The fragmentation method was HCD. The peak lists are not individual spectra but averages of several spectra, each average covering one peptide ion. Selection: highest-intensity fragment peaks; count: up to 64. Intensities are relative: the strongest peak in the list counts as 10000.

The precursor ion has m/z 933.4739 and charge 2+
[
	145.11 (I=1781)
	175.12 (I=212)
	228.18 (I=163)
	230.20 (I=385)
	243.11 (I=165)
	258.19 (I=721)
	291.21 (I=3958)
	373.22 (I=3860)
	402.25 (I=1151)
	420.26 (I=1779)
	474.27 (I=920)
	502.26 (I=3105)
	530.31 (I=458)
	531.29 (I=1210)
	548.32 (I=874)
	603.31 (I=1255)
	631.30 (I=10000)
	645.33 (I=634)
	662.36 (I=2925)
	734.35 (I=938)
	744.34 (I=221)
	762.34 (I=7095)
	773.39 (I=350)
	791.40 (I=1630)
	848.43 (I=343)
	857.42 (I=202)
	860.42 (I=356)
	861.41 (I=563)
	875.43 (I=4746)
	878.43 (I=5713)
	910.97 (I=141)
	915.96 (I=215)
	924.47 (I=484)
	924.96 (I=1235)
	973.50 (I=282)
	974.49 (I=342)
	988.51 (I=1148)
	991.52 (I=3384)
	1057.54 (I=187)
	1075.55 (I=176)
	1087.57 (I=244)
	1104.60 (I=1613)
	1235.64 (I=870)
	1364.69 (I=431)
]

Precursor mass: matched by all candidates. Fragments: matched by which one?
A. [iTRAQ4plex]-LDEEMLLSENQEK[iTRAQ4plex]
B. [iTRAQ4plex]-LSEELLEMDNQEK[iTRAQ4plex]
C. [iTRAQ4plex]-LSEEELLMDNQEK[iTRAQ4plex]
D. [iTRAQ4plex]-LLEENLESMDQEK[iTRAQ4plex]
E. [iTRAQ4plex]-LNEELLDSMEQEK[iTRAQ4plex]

A
Counting the matched b and y ions gives 18 for A, 7 for B, 7 for C, 4 for D and 4 for E.

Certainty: 99%
Assigned peaks: y1 +K[iTRAQ4plex] 291.21 | y2 +E 420.26 | y3 +Q 548.32 | y4 +N 662.36 | y5 +E 791.40 | y6 +S 878.43 | y7 +L 991.52 | y8 +L 1104.60 | y9 +M 1235.64 | y10 +E 1364.69 | b1 +[iTRAQ4plex]-L 258.19 | b2 +D 373.22 | b3 +E 502.26 | b4 +E 631.30 | b5 +M 762.34 | b6 +L 875.43 | b7 +L 988.51 | b8 +S 1075.55 | y2-H2O 402.25 | y3-H2O 530.31 | y3-NH3 531.29 | y4-NH3 645.33 | y5-H2O 773.39 | y6-H2O 860.42 | y6-NH3 861.41 | y7-H2O 973.50 | y7-NH3 974.49 | y8-NH3 1087.57 | b5-H2O 744.34 | b6-H2O 857.42 | b8-H2O 1057.54 | a1 230.20 | a3 474.27 | a4 603.31 | a5 734.35 | prec-H2O^2 924.47 | prec-NH3^2 924.96 | int NQ 243.11 | cleaved tag 145.11